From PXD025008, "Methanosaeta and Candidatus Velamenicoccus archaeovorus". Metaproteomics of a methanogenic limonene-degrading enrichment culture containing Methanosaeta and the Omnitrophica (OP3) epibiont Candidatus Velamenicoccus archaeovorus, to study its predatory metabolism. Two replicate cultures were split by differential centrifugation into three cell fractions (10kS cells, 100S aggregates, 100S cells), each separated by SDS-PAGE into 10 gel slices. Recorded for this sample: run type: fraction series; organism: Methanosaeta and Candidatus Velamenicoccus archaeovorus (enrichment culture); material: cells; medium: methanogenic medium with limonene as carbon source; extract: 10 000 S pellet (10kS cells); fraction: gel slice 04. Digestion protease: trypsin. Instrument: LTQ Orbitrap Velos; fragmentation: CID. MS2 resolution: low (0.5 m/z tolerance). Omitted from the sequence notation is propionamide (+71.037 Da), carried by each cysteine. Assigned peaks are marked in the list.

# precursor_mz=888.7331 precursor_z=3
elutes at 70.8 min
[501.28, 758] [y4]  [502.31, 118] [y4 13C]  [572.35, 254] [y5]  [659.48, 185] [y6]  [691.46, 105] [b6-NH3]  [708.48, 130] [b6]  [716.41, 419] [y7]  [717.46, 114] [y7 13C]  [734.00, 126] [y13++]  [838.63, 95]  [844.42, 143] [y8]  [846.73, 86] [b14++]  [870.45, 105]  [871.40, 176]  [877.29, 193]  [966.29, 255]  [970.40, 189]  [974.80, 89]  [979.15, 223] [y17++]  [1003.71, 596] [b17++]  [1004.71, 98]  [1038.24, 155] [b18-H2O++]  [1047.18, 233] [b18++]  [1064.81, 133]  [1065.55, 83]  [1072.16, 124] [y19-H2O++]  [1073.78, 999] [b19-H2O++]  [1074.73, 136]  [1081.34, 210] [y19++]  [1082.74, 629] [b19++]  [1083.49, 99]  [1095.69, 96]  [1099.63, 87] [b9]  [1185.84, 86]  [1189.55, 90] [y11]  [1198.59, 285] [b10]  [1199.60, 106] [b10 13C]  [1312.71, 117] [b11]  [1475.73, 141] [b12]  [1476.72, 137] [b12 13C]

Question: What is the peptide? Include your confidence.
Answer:
1. LYNLGFFDEVNYDTEQGSAPDNR [99%]

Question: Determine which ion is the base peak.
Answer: Ion b19-H2O++ is the peak at m/z 1073.78: the first 19 residues (LYNLGFFDEVNYDTEQGSA), charge 2+ after loss of water.

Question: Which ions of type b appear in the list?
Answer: b6, b9, b10, b11, b12, b14, b17, b18 and b19.

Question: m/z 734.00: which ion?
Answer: m/z 734.00: y13++, the last 13 residues (NYDTEQGSAPDNR), charge 2+.

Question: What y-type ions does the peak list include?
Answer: y4, y5, y6, y7, y8, y11, y13, y17 and y19.